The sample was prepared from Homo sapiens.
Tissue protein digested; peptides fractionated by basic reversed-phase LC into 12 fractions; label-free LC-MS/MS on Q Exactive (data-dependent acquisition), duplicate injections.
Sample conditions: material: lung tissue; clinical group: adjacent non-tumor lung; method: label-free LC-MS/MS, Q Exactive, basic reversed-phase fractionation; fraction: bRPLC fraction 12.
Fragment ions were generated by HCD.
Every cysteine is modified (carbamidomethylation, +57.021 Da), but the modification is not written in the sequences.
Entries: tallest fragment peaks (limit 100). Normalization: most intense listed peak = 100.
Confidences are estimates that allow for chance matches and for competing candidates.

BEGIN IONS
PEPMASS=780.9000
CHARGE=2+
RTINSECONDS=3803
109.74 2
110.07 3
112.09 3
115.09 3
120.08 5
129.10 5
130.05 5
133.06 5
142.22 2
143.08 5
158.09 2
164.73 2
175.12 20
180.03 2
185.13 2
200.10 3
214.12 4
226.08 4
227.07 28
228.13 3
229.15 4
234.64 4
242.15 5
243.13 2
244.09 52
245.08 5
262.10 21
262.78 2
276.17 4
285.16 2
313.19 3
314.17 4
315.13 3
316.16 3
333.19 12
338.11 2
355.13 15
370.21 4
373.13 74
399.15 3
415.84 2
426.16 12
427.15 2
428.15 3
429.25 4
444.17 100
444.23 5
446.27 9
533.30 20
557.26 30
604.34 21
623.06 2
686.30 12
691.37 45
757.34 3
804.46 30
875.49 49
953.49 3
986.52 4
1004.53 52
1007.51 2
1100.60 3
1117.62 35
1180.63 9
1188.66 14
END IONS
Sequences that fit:
1. (ac)-SDQALEALSASLGTR (very high, 99%)
Modified residues: acetylation on the N-terminus
Precursor error: +4.1 ppm
Share of listed intensity explained: 85%
Backbone bonds with an ion: 14 of 14
Source protein: Calpastatin (CAST, P20810)
Location: 287-301
Taxon: Homo sapiens
Order taken from the database: none
Annotated peaks: 112.09 immonium R-NH3, 130.05 b1+, 158.09 y1-NH3+, 175.12 y1+, 185.13 internal AL, 200.10 internal QA, 227.07 b2-H2O+, 243.13 internal LE, 244.09 internal DQ, 245.08 b2+, 276.17 y2+, 313.19 internal QAL, 314.17 internal ALE, 315.13 internal DQA, 316.16 y3-NH3+, 333.19 y3+, 355.13 b3-H2O+, 373.13 b3+, 426.16 b4-H2O+, 427.15 b4-NH3+, 429.25 y4-NH3+, 444.17 b4+, 446.27 y4+, 533.30 y5+, 557.26 b5+, 604.34 y6+, 686.30 b6+, 691.37 y7+, 757.34 b7+, 804.46 y8+, 875.49 y9+, 986.52 y10-H2O+, 1004.53 y10+, 1100.60 y11-NH3+, 1117.62 y11+, 1188.66 y12+